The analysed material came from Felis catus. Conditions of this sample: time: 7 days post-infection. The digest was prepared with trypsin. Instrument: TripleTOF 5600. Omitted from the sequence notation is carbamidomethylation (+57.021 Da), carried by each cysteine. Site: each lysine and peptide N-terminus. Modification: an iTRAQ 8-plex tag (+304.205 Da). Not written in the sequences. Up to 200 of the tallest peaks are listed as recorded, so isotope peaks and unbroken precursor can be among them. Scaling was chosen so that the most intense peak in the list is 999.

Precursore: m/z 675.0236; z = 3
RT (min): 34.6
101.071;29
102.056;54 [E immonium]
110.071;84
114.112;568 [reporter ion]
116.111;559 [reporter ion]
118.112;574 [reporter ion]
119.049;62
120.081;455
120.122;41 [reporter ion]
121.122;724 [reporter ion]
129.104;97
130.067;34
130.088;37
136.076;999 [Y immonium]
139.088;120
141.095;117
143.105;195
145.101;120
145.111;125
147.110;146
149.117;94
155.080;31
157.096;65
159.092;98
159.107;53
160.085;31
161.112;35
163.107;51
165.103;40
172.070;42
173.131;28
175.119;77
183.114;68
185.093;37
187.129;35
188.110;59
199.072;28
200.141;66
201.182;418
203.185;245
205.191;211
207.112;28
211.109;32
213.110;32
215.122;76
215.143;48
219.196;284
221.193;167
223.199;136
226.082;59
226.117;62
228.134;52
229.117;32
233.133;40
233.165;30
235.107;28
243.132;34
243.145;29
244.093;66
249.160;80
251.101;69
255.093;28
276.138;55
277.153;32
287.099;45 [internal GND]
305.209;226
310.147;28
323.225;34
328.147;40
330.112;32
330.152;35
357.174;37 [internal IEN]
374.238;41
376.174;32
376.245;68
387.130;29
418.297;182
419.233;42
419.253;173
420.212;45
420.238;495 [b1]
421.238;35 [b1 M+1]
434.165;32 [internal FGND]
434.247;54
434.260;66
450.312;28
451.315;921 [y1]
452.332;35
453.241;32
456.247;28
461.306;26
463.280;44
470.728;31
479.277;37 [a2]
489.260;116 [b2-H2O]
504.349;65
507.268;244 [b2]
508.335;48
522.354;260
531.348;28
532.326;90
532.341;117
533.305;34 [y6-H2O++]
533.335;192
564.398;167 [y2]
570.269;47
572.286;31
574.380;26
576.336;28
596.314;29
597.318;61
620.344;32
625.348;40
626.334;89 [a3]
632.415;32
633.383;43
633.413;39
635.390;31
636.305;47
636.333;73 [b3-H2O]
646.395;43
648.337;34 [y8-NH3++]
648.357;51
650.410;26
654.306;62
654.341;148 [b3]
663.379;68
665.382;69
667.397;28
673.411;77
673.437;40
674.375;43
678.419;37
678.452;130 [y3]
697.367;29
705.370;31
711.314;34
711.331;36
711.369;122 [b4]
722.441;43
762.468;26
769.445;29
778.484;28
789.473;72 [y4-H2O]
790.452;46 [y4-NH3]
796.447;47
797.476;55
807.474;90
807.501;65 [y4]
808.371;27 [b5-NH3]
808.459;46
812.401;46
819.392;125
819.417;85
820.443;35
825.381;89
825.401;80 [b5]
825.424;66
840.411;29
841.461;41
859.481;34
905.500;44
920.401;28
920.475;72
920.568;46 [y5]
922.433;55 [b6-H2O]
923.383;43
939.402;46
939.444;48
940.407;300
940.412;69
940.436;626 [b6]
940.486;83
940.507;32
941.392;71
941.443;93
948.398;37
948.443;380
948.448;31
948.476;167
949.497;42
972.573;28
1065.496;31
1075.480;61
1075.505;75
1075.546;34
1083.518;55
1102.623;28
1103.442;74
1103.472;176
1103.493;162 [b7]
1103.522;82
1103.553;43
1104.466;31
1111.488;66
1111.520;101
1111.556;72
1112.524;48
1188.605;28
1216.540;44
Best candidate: DSFGNDYIENLK
ID confidence: near certain
Modifications: only the fixed ones
Precursor mass error: -1.5 ppm
Matched intensity: 39%
Bonds covered: 11 of 11
Organism: Felis catus
Precursor neutral mass: 2022.049 Da